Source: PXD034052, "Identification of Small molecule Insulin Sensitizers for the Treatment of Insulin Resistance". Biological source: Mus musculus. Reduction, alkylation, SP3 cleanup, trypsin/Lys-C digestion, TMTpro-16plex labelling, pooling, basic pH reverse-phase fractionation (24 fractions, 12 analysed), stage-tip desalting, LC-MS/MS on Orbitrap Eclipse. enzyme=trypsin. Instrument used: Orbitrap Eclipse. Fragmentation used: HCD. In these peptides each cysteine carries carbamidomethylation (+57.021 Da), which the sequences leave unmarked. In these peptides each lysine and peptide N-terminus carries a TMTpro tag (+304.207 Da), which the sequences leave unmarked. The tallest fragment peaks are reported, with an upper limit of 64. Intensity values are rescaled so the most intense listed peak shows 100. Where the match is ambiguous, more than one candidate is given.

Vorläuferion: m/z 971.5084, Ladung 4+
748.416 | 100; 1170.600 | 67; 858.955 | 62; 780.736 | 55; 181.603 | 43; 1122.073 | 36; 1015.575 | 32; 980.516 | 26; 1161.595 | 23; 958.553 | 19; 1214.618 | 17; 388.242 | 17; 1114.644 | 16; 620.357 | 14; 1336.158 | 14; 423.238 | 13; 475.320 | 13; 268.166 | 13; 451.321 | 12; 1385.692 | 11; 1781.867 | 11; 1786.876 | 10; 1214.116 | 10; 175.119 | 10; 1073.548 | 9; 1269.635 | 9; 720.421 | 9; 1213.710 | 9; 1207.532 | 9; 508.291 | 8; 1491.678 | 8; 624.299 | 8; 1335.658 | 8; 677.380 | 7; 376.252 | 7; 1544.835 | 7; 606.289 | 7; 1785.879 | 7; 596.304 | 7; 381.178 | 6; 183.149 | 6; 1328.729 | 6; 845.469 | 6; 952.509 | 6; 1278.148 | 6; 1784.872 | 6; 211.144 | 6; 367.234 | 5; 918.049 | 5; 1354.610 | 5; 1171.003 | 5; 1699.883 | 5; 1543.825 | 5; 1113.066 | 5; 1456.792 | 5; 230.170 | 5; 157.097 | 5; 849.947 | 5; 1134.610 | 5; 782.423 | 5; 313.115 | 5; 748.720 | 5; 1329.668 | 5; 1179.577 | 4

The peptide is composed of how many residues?
A total of 36 residues.

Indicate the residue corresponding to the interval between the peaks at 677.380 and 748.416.
A residue mass of 71.037, that of alanine (A), matches the observed gap of 71.036.

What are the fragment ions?
175.119 is y1, 388.242 is y3, 858.955 is y16(2+), 980.516 is y19(2+), 1073.548 is y21(2+), 1122.073 is y22(2+), 1170.600 is y23(2+), 780.736 is y23(3+), 1214.116 is y24(2+), 1278.148 is y25(2+), 1335.658 is y26(2+), 620.357 is b3, 677.380 is b4, 748.416 is b5, 845.469 is b6, 958.553 is b7, 1015.575 is b8, 1114.644 is b9, 1213.710 is b10, 1328.729 is b11, 1456.792 is b12, 1543.825 is b13, 1179.577 is y10-17, 1699.883 is y16-17, 849.947 is y16-18(2+), 1113.066 is y22-18(2+), 1161.595 is y23-18(2+), 1269.635 is y25-17(2+), 720.421 is a5, 157.097 is int(GV), 183.149 is int(PI-28), 211.144 is int(PI), 268.166 is int(PIG), 367.234 is int(PIGV), 381.178 is int(PPGE), 1214.618 is y24(2+) 13C, 1336.158 is y26(2+) 13C, 1544.835 is b13 13C

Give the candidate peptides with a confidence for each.
SLDGAPIGVVDQSPPGEGSVPGPGVISYTTIQDGRR
Confidence in the match: 0.99

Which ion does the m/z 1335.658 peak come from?
The peak at m/z 1335.658 comes from y26(2+), that is, the last 26 residues (DQSPPGEGSVPGPGVISYTTIQDGRR), charge 2+.

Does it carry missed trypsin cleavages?
n = 1; after R35.